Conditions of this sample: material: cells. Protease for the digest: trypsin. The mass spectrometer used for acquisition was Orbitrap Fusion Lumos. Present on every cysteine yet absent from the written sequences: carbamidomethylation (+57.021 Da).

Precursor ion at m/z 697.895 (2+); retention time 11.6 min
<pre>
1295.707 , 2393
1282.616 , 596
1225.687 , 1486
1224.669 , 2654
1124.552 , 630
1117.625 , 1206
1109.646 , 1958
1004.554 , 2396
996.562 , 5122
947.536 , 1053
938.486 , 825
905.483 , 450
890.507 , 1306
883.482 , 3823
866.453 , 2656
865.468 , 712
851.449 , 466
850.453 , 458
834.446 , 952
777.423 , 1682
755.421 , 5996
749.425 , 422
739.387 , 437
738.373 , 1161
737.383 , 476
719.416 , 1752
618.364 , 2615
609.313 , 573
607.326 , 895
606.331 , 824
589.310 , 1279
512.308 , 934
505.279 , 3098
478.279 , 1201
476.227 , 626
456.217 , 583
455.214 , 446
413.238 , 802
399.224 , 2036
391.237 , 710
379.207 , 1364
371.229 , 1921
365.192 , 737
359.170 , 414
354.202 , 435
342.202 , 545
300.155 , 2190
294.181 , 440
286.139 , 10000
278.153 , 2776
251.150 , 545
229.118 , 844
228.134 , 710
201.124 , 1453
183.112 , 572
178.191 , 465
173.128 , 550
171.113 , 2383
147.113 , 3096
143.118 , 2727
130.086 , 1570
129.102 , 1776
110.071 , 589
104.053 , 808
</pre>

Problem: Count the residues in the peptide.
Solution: Its length is 12 residues.

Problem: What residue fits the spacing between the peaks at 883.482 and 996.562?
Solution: They sit 113.080 apart, and that matches leucine or isoleucine (L/I) (residue mass 113.084).

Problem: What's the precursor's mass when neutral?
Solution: Result 1393.775 Da; calc: (m/z − 1.00728) × 2.

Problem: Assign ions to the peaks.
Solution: immonium M = 104.053, immonium H = 110.071, y1-H2O = 129.102, y1-NH3 = 130.086, a2 = 143.118, y1 = 147.113, b2 = 171.113, DL-CO internal = 201.124, IN internal = 228.134, DL internal = 229.118, HI internal = 251.150, y2 = 278.153, b3 = 286.139, ADL internal = 300.155, DLL internal = 342.202, HIN internal = 365.192, a4 = 371.229, LQH internal = 379.207, y3 = 391.237, b4 = 399.224, ADLL internal = 413.238, HINL internal = 478.279, y4 = 505.279, b5 = 512.308, y5 = 618.364, a7 = 749.425, y6 = 755.421, b7 = 777.423, y7-NH3 = 866.453, y7 = 883.482, b8 = 890.507, y8 = 996.562, b9 = 1004.554, y9 = 1109.646, b10 = 1117.625, y10 = 1224.669, y11 = 1295.707

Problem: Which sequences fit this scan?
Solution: VADLLQHINLMK
Match probability: 99%

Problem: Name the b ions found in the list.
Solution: b2, b3, b4, b5, b7, b8, b9 and b10.

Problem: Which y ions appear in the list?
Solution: y1, y2, y3, y4, y5, y6, y7, y8, y9, y10 and y11.